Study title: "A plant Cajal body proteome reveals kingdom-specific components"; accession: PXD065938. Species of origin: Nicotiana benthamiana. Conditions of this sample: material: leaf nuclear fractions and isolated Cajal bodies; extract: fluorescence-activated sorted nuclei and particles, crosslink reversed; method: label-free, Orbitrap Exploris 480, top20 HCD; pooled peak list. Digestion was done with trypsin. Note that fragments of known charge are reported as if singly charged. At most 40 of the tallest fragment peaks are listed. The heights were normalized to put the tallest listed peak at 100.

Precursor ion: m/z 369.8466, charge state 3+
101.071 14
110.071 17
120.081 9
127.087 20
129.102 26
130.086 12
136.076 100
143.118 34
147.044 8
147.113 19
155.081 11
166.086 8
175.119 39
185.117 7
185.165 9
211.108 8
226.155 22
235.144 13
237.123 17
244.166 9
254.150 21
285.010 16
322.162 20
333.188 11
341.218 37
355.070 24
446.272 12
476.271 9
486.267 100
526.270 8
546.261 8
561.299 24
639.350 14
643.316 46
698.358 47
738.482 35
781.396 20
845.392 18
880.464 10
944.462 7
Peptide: YVM[+15.9949]HDLSAR (99%)
Formula: C47H74N14O15S
Calculated mass: 1106.5179 Da
Mass error: +0.1 ppm
Intensity explained: 36%
Bond coverage: 7 of 8
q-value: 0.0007
Source protein: CWF19-like protein 2 (LOC107770651, A0A1S3XZU7)
Protein positions: 487-495
Matched peaks:
  110.071 H immonium
  136.076 Y immonium
  175.119 y_1
  235.144 a_2
  333.188 y_3
  446.272 y_4
  561.299 y_5
  698.358 y_6
  781.396 y_7-CH4SO
  845.392 y_7
  880.464 y_8-CH4SO
  944.462 y_8